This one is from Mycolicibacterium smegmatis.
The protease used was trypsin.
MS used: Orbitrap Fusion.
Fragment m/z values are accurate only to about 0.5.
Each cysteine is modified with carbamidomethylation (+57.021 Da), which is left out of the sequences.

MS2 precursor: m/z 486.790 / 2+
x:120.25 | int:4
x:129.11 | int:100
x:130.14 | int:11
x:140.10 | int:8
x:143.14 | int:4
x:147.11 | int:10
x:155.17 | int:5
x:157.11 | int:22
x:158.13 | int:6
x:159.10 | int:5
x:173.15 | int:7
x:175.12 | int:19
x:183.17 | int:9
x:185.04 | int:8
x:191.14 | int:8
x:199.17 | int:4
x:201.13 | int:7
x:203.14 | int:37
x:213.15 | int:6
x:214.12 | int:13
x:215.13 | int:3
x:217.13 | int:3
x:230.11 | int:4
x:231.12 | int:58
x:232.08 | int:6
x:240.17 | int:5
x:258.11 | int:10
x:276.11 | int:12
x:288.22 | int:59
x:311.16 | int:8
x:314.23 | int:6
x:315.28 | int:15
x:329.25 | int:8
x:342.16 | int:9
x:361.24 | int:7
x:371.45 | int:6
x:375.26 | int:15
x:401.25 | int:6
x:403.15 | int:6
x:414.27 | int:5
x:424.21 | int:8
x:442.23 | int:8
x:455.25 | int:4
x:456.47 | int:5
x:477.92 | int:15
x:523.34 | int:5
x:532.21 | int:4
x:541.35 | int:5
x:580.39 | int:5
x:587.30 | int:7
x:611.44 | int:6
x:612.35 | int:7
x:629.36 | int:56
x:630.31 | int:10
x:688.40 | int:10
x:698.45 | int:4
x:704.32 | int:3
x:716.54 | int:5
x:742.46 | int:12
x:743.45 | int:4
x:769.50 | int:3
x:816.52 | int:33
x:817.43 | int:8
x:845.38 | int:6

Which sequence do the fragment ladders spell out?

The 2+ precursor ion, m/z 486.790, has neutral mass 971.565 Da.

y series | from C-terminus | start H2O + H+ (19.018):
y1 147.11: +128.09 = K/Q
y2 276.11: +129.00 = E
y3 375.26: +99.15 = V
y5 587.30: +212.04 = a gap, perhaps D + P, or L/I + V
y6 688.40: +101.10 = T
y? 816.52: +128.12 = a gap, perhaps K/Q, or A + G
End of the y ladder to MH+: 156.05 = a gap, perhaps R, or G + V

From the N-terminus, the b series, with one proton (1.007) as its origin:
b? 157.11: +156.10 = a gap, perhaps R, or G + V
b? 214.12: +57.01 = G

Across the two ladders, b 214.12 to the complement of y 688.40: 71.06 = A

These steps get as far as {156.10}GAT{212.04}VE(K/Q), leaving the gaps open.

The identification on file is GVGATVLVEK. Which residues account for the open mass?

- GV: calculated 156.090, observed 156.10
- VL: calculated 212.152, observed 212.04
Its calculated mass is 971.565 Da, and the precursor gives 971.565.

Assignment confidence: 99%
Assignments: 147.11 y1; 276.11 y2; 375.26 y3; 587.30 y5; 688.40 y6; 816.52 y8; 157.11 b2; 214.12 b3; 258.11 y2-H2O; 742.46 y7-NH3; 580.39 b7-H2O; 129.11 a2; 477.92 parent-H2O++; 743.45 y7-NH3 13C; 817.43 y8 13C